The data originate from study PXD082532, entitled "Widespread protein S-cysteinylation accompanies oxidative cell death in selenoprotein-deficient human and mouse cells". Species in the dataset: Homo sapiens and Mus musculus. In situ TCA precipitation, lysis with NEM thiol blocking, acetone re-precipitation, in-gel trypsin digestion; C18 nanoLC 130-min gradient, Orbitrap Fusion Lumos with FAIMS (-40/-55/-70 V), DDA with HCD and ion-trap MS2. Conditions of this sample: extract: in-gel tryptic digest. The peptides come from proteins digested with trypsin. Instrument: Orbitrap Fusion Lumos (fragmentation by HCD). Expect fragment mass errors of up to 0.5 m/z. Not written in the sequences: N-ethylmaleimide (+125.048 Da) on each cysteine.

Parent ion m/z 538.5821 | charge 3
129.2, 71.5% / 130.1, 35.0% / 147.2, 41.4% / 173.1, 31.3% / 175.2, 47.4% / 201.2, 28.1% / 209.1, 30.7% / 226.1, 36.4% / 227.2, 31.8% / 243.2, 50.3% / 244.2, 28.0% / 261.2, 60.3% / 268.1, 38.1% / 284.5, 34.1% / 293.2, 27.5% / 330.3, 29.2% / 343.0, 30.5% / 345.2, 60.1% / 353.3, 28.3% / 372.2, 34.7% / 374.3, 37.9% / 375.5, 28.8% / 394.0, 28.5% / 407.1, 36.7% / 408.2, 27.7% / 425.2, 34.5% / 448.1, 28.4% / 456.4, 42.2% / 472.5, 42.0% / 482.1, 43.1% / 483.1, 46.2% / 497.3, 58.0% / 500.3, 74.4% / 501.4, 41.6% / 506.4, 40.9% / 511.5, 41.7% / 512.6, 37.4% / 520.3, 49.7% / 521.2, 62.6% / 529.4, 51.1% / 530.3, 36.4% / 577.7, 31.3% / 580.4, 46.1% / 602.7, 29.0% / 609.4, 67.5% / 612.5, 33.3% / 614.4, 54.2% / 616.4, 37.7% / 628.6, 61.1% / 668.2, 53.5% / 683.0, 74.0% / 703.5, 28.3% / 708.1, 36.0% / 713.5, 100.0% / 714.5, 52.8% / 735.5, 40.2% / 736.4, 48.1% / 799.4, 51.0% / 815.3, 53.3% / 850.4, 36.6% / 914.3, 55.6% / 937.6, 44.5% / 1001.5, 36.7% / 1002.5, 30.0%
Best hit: NKEQLSDMM(ox)M(ox)INK 85%; alternatively NKEQLSDM(ox)MM(ox)INK 15%
The doubt is over which residue is modified.
Monoisotopic mass: 1612.7259 Da; Share of listed intensity explained: 22%; Cleavages seen: 10 of 12; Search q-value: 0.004; Precursor neutral mass: 1612.724 Da
Ions assigned, taking the likeliest candidate: 147.2 y1, 243.2 b2 or y2-H2O, 261.2 y2, 372.2 b3, 374.3 y3, 500.3 b4, 521.2 y4, 668.2 y5, 799.4 y6, 815.3 b7, 914.3 y7, 1001.5 y8